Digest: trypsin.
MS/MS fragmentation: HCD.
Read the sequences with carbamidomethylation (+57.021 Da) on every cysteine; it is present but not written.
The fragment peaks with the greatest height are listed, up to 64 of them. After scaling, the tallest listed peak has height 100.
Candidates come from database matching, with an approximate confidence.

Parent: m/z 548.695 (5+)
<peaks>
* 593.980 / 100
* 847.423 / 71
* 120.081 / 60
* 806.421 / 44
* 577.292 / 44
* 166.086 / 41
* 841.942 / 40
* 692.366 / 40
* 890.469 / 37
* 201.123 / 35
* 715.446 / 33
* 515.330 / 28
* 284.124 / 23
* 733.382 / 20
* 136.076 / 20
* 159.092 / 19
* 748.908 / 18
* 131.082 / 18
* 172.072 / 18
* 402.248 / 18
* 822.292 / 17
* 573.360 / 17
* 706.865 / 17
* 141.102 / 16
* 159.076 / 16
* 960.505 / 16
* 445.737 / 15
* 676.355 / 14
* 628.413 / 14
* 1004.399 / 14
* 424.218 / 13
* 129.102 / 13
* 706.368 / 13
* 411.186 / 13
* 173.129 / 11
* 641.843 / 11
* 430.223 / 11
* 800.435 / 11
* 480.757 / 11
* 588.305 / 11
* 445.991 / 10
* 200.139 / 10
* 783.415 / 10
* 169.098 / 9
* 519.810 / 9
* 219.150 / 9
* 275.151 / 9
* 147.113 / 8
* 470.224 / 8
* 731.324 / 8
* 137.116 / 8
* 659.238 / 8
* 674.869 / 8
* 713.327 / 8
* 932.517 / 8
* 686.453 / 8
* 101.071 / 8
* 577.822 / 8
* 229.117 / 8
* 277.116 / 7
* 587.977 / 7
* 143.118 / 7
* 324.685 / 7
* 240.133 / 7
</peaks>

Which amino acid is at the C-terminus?
Residue: lysine (K).

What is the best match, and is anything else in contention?
CRLFVGNLPADITEDEFKRLFAK - secure, 99%

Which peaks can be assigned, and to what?
593.98 [y15 3+], 847.42 [b7], 120.08 [imm(F)], 806.42 [y13 2+], 577.29 [b4], 841.94 [y14 2+], 692.37 [y11 2+], 890.47 [y15 2+], 201.12 [y2-NH3], 284.12 [int(PAD)], 733.38 [b6], 748.91 [y12 2+], 172.07 [int(GN)], 141.10 [int(PA-CO)], 960.51 [b8], 676.36 [b5], 424.22 [b7 2+], 129.10 [y1-H2O], 641.84 [y10 2+], 430.22 [b3], 480.76 [b8 2+], 200.14 [y2-H2O], 169.10 [int(PA)], 519.81 [y8 2+], 147.11 [y1], 932.52 [a8], 229.12 [int(DI)], 277.12 [int(EF)]

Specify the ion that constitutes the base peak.
m/z 593.980, ion y15 3+, the last 15 residues (PADITEDEFKRLFAK), charge 3+.

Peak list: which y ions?
y1, y8, y10, y11, y12, y13, y14 and y15.

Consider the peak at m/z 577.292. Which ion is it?
What appears at m/z 577.292 is b4, namely the first 4 residues (CRLF), charge 1+.